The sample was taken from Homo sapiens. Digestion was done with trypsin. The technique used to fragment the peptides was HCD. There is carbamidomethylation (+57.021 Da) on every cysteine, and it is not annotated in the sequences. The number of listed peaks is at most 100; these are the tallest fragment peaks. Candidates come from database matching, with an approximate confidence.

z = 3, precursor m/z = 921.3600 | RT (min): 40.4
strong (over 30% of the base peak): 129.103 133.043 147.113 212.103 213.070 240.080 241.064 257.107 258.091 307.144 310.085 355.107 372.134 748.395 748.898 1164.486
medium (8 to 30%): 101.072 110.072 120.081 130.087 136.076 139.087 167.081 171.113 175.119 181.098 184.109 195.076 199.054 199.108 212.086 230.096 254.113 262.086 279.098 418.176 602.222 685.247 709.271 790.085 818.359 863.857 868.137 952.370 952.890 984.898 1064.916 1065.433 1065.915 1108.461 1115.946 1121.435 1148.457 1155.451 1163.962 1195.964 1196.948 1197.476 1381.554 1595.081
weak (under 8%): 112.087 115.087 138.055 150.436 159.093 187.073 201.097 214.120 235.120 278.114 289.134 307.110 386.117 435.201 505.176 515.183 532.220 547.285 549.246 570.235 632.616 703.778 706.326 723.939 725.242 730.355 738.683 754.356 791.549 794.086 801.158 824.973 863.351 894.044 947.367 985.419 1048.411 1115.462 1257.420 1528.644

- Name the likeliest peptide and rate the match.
    CPNPTCENM[Oxidation]NFSWRNECNQCK (99%)

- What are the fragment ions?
  y1 (147.11) | y2 (307.14) | y3 (435.20) | y4 (549.25) | y5 (709.27) | y7 (952.37) | y8 (1108.46) | y11 (1528.64) | y18++ (1195.96) | b2 (258.09) | b3 (372.13) | b5 (570.24) | y1-H2O (129.10) | y1-NH3 (130.09) | y2-H2O (289.13) | y3-NH3 (418.18) | y4-NH3 (532.22) | b2-H2O (240.08) | b3-NH3 (355.11) | a1 (133.04) | a2 (230.10) | int. PTCEN (602.22) | immonium Q (101.07) | immonium R-NH3 (112.09) | immonium F (120.08) | immonium W (159.09)

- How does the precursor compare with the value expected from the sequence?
  Error in ppm: +0.8 (calculated m/z 921.3593).

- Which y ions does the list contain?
  y1, y2, y3, y4, y5, y7, y8, y11 and y18.